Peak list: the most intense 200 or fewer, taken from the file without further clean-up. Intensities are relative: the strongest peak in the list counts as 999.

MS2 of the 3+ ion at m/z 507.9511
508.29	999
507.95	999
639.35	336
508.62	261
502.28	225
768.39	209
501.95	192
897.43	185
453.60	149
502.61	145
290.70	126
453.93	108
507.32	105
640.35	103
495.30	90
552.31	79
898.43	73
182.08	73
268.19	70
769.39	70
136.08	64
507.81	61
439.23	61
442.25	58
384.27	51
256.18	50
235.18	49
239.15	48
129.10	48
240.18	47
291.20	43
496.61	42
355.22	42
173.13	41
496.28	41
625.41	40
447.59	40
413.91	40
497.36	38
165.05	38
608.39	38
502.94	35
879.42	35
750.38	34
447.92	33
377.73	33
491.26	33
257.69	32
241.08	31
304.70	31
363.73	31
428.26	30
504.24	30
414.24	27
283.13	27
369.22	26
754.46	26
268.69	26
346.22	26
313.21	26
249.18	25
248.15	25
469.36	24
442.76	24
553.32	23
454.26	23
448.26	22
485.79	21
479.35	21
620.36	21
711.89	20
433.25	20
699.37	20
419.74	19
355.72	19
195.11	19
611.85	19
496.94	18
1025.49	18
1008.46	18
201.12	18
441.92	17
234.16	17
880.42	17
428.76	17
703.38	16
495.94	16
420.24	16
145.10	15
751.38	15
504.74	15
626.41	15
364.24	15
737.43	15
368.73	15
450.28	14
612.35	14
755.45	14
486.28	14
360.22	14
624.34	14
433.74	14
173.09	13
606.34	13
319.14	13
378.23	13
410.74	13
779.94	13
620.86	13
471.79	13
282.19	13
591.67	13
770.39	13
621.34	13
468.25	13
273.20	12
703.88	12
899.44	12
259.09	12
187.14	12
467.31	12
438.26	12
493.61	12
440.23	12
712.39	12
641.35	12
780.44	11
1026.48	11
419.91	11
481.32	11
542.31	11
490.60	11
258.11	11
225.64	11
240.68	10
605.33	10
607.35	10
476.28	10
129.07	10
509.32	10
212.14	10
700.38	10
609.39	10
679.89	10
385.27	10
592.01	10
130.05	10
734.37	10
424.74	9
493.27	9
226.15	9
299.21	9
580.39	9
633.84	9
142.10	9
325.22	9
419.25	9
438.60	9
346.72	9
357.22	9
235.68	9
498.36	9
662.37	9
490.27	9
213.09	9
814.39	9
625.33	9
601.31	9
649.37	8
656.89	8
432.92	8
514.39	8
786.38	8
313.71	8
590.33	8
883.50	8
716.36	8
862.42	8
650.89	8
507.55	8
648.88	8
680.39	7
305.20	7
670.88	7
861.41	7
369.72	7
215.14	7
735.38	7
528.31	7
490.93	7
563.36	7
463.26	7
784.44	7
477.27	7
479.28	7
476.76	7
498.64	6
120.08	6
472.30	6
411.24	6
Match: VRKIQEESLRTY - 0.99
PTMs: none; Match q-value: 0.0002; Neutral mass: 1520.831 Da
Peak labels: 508.29 [parent(3+) M+1], 507.95 [parent(3+)], 639.35 [y5], 508.62 [parent(3+) M+2], 502.28 [parent-17(3+)], 768.39 [y6], 501.95 [parent-18(3+)], 897.43 [y7], 502.61 [parent-17(3+) M+1], 640.35 [y5 M+1], 552.31 [y4], 898.43 [y7 M+1], 182.08 [y1], 769.39 [y6 M+1], 136.08 [Y immonium], 439.23 [y3], 442.25 [b7(2+)], 384.27 [b3], 256.18 [b2], 239.15 [b2-17], 240.18 [b4-18(2+)], 173.13 [int. SL-28], 625.41 [b5], 497.36 [b4], 608.39 [b5-17], 502.94 [parent-17(3+) M+2], 879.42 [y7-18], 750.38 [y6-18], 377.73 [b6(2+)], 241.08 [int. EE-18], 304.70 [b5-17(2+)], 504.24 [y8-18(2+)], 283.13 [y2], 369.22 [b6-17(2+)], 754.46 [b6], 313.21 [b5(2+)], 249.18 [b4(2+)], 469.36 [a4], 442.76 [b7(2+) M+1], 553.32 [y4 M+1], 479.35 [b4-18], 620.36 [b10(2+)], 711.89 [y11(2+)], 433.25 [b7-18(2+)], 611.85 [b10-17(2+)], 1025.49 [y8], 1008.46 [y8-17], 201.12 [int. SL], 880.42 [y7-18 M+1], 703.38 [y11-17(2+)], 751.38 [y6-18 M+1], 504.74 [y8-18(2+) M+1], 737.43 [b6-17], 368.73 [b6-18(2+)], 612.35 [b10-17(2+) M+1], 433.74 [b7-17(2+)], 378.23 [b6(2+) M+1], 620.86 [b10(2+) M+1], 770.39 [y6 M+2], 703.88 [y11-17(2+) M+1], 899.44 [y7 M+2], 259.09 [int. EE], 440.23 [y3 M+1], 712.39 [y11(2+) M+1], 641.35 [y5 M+2], 542.31 [b9(2+)], 258.11 [int. QE], 240.68 [b4-18(2+) M+1], 609.39 [b5-17 M+1], 385.27 [b3 M+1], 633.84 [y10(2+)], 357.22 [int. SLR], 498.36 [b4 M+1], 662.37 [b11-17(2+)], 625.33 [y10-17(2+)], 313.71 [b5(2+) M+1], 883.50 [b7], 305.20 [b5-17(2+) M+1], 670.88 [b11(2+)], 369.72 [b6-17(2+) M+1], 477.27 [b8-18(2+) M+1], 476.76 [b8-18(2+)], 120.08 [b2-17(2+)]

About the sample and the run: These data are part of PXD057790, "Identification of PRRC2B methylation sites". The sample under study is from Homo sapiens. Anti-HA immunoprecipitation from HEK 293T cells; S-trap digestion with chymotrypsin, reduction and alkylation, Oasis HLB cleanup; nanoAcquity nanoLC on Q Exactive Plus, DDA Top10; Proteome Discoverer search for arginine methylation. Sample conditions: strain: HEK 293T; extract: chymotrypsin digest. The proteins underwent chymotrypsin digestion. Dissociation method: HCD.